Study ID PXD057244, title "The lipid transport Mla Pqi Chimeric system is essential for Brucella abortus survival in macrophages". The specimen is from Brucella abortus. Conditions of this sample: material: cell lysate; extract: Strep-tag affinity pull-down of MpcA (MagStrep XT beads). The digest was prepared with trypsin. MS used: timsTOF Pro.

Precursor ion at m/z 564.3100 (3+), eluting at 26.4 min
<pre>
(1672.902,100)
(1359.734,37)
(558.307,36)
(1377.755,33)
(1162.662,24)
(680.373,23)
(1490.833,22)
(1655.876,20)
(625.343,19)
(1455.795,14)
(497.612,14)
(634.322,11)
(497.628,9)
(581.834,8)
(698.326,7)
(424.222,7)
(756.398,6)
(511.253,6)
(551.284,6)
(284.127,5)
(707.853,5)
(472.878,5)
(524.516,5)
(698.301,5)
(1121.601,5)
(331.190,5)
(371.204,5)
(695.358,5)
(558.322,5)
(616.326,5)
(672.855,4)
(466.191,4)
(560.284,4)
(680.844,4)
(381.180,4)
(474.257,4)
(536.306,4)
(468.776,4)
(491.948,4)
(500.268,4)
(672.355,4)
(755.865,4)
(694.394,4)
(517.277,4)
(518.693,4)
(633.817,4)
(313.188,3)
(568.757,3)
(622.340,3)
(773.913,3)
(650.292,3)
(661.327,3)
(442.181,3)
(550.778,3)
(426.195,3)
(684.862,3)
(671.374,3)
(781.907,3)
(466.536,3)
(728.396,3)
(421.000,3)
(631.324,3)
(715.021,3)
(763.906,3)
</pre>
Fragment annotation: int. ALQ = 313.188, b4-H2O = 424.222, b9²⁺ = 500.268, b5-H2O = 511.253, y4 = 536.306, precursor-H2O³⁺ = 558.307, y9²⁺ = 581.834, y10²⁺ = 625.343, b11-H2O²⁺ = 633.817, b11-NH3²⁺ = 634.322, y11-H2O²⁺ = 680.373, b12-NH3²⁺ = 707.853, a7 = 728.396, b7 = 756.398, b13-H2O²⁺ = 763.906, y9 = 1162.662, y11-H2O = 1359.734, y11 = 1377.755, y12 = 1490.833
Interpretation: EALQSLNKDREFLK - very high
Chemical formula: C74H123N21O24; Calculated monoisotopic mass: 1689.9050 Da; Precursor error: +1.9 ppm; Share of listed intensity explained: 45%; From protein: Glutamine synthetase (glnA, Q57DC5); Position in protein: 417-430; Organism: Brucella abortus; Precursor neutral mass: 1689.908 Da